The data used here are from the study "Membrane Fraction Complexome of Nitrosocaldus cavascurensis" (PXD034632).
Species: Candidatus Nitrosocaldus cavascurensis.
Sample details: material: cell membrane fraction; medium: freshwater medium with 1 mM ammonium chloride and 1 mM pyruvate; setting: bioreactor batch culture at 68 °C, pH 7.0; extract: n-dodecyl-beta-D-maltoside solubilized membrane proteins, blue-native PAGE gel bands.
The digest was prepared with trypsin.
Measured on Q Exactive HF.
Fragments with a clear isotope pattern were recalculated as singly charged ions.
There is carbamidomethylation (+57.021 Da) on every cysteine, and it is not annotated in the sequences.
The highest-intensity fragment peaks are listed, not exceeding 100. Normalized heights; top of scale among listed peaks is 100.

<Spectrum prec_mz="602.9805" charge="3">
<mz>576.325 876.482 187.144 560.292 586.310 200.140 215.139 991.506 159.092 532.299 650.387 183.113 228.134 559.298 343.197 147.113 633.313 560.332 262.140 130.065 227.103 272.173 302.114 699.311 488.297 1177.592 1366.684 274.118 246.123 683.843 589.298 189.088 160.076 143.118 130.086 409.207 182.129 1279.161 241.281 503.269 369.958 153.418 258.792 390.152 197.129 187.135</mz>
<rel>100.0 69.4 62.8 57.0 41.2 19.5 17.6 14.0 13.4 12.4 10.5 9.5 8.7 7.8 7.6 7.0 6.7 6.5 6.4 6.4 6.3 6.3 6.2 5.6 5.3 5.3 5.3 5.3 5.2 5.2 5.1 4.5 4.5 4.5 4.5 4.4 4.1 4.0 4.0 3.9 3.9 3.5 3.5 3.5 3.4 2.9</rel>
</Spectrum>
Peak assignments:
| m/z | ion |
|---|---|
| 147.11 | y(1) |
| 262.14 | y(2) |
| 409.21 | y(3) |
| 650.39 | y(5) |
| 876.48 | y(7) |
| 991.51 | y(8) |
| 1177.59 | y(9) |
| 589.30 | y(9)++ |
| 215.14 | b(2) |
| 343.20 | b(3) |
| 130.09 | y(1)-NH3 |
| 197.13 | b(2)-H2O |
| 187.14 | a(2) |
| 159.09 | imm W |
Likeliest peptide: TLQVTSWDPEIKFDK
Probability correct: 0.99
Modifications: none; Cleavages seen: 9 of 14; Protein: Putative Surface associated S-layer protein (NCAV_0187, A0A2K5AP30); Protein's organism: Candidatus Nitrosocaldus